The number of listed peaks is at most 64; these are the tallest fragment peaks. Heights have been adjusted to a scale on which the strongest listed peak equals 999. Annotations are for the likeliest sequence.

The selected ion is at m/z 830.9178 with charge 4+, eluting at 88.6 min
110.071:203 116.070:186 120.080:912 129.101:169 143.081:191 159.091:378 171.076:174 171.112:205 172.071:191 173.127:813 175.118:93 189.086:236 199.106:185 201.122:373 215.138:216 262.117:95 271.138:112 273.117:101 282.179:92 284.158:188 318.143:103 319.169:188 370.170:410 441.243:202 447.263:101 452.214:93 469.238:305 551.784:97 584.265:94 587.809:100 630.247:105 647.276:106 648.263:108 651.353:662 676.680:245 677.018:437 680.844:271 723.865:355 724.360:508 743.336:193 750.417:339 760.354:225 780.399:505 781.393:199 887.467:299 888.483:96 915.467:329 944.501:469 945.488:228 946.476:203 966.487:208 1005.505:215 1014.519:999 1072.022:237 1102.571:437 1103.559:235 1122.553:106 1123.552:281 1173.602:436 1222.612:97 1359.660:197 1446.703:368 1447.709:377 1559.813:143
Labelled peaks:
immonium H 110.071
immonium F 120.080
immonium W 159.091
b2-H2O 171.076
internal-PT-CO 171.112
internal-GN 172.071
internal-SI-CO 173.127
y1 175.118
b2 189.086
internal-PT 199.106
internal-SI 201.122
internal-TI 215.138
internal-FN 262.117
internal-GNV 271.138
internal-TGN 273.117
b3-H2O 318.143
y3 319.169
internal-PTGN 370.170
y4 447.263
internal-PTGNV 469.238
y11++ 551.784
b6-H2O 647.276
b6-NH3 648.263
y6 651.353
y20+++ 676.680
y20+++ isotope 677.018
y14++ 723.865
y14++ isotope 724.360
y7 750.417
b7-H2O 760.354
y15++ 780.399
y8 887.467
y18++ 915.467
y9 944.501
y20-H2O++ 1005.505
y20++ 1014.519
y21++ 1072.022
y11 1102.571
y22++ 1122.553
y12 1173.602
y24++ 1222.612
y14 1446.703
y14 isotope 1447.709
y15 1559.813
Best match: STFNNTIVSITDPTGNVISWASAGHVGFKGSR [very strong]
Modified residues: none | Mass error: -5.0 ppm | Matched intensity: 79% | Bonds covered: 17 of 31 | From protein: Small ribosomal subunit protein uS11 (rpsK, P72403) | Neutral mass: 3319.642 Da

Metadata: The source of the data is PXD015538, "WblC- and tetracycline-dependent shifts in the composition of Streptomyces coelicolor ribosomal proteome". Sample: Streptomyces coelicolor A3(2). Sample details: strain: A3(2); material: 70S ribosome fraction; genotype: wild type; treatment: untreated. Proteins were digested with trypsin. Setup: Q Exactive, HCD.